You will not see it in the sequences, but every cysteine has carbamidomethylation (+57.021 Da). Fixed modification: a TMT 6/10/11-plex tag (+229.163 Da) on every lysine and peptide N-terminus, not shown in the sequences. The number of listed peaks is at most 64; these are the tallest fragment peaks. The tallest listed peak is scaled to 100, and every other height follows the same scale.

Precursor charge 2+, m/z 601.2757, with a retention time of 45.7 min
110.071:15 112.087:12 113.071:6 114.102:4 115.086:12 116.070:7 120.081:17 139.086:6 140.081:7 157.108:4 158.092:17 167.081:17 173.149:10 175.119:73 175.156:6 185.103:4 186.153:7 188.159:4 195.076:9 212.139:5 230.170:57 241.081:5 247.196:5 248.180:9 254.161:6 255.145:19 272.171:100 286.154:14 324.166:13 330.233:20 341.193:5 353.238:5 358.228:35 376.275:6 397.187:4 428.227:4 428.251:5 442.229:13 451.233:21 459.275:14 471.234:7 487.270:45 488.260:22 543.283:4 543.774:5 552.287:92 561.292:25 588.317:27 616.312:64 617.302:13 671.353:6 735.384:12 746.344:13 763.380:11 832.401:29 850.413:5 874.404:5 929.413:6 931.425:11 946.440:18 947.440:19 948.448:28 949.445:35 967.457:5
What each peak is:
* 272.171 = y2
* 552.287 = precursor-98^2+
* 175.119 = y1
* 616.312 = b3
* 230.170 = cleaved tag
* 487.270 = b2
* 358.228 = b1
* 832.401 = b5-98
* 588.317 = a3
* 488.260 = y4-98
* 330.233 = a1
* 255.145 = y2-17
* 158.092 = y1-17
* 120.081 = imm. F
* 459.275 = a2
* 617.302 = y5-98
* 112.087 = imm. R-17
* 735.384 = a4
* 763.380 = b4
* 254.161 = y2-18
* 341.193 = y3-98
* 157.108 = y1-18
Assignment: QEEFS[+79.9663]PR 99%
Modifications: phosphorylation on S5
Theoretical neutral mass: 1200.5379 Da
Share of listed intensity explained: 63%
Backbone bonds with an ion: 6 of 6
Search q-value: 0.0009
From protein: Nuclear receptor corepressor 1 (NCOR1, O75376)
Species: Homo sapiens
Observed mass: 1200.537 Da
Order taken from the database: none

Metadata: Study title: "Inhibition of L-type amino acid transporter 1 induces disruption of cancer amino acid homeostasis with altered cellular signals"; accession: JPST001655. The specimen is from Homo sapiens. Phosphoproteomics of three human biliary tract cancer cell lines treated briefly with the LAT1 inhibitor JPH203 versus untreated controls. Cells were treated for 15 or 30 minutes to find immediate phosphorylation signaling changes. The proteins underwent trypsin digestion. Acquisition instrument: Q Exactive.